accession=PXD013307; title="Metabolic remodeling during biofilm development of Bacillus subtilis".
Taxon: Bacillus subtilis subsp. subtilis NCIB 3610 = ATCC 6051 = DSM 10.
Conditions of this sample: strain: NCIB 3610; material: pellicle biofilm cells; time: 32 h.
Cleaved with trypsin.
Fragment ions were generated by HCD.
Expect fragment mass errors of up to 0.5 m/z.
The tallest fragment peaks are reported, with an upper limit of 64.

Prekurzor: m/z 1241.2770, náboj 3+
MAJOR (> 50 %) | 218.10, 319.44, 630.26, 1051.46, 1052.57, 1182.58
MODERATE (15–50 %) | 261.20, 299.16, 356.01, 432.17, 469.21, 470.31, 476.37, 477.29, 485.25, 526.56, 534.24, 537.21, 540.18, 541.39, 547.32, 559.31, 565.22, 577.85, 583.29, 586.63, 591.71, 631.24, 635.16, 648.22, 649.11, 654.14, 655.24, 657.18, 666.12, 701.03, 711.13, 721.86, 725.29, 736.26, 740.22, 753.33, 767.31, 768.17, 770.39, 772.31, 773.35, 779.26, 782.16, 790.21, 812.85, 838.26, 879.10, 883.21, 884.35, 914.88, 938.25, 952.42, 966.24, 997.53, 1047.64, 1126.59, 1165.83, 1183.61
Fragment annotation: 218.10: y2 +AQ, 711.13: y7, 782.16: y8 +A, 883.21: y9 +T, 299.16: b3 +LGK, 654.14: b6 +PEE, 767.31: b7 +I, 838.26: b8 +A, 952.42: b9 +N, 1051.46: b10 +V, 1182.58: b11 +M, 591.71: b11 2+, 648.22: b12 2+ +L, 721.86: b13 2+ +F, 914.88: b17 2+, 655.24: b6 iso1, 768.17: b7 iso1, 1183.61: b11 iso1
Top candidate: LGKPEEIANVMLFLASDLSSYMTGSAITADGGYTAQ
ID confidence: 0.90
Other candidates: none close
Mods: none
Chemical formula: C163H257N39O56S2
Error: +5.1 ppm
Matched intensity: 35%
Backbone bonds with an ion: 14 of 35
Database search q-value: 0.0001
Neutral mass: 3720.809 Da